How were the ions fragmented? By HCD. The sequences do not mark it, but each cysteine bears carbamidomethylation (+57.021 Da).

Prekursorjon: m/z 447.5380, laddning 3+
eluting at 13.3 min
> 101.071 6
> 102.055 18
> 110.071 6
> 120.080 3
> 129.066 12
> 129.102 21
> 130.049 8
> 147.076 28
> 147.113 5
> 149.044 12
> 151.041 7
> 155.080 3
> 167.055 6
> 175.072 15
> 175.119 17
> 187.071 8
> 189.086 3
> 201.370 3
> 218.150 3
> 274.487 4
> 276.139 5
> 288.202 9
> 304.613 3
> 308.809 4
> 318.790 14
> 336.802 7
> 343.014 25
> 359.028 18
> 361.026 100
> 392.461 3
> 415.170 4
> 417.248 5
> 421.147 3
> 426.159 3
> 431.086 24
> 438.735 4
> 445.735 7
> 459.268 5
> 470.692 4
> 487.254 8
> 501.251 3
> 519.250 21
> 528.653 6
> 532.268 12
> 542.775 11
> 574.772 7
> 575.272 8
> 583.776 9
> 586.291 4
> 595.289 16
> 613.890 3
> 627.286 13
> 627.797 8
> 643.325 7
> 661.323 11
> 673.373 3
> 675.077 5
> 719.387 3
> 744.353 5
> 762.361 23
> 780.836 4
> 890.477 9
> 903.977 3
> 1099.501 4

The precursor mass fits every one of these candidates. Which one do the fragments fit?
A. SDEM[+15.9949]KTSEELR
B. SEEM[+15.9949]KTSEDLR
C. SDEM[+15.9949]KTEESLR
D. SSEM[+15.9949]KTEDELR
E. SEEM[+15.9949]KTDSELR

D, that is, SSEM[+15.9949]KTEDELR. Counting the matched b and y ions gives 4 for A, 4 for B, 3 for C, 11 for D and 4 for E.

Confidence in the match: almost certain
Assigned peaks: 175.12 (y1) | 288.20 (y2) | 417.25 (y3) | 532.27 (y4) | 661.32 (y5) | 762.36 (y6) | 445.74 (y7++) | 519.25 (y8++) | 583.78 (y9++) | 627.29 (y10++) | 175.07 (b2) | 744.35 (y6-H2O) | 487.25 (y8-CH4SO++) | 574.77 (y9-H2O++) | 595.29 (y10-CH4SO++) | 147.08 (a2) | 102.06 (E immonium) | 575.27 (y9-H2O++ 13C)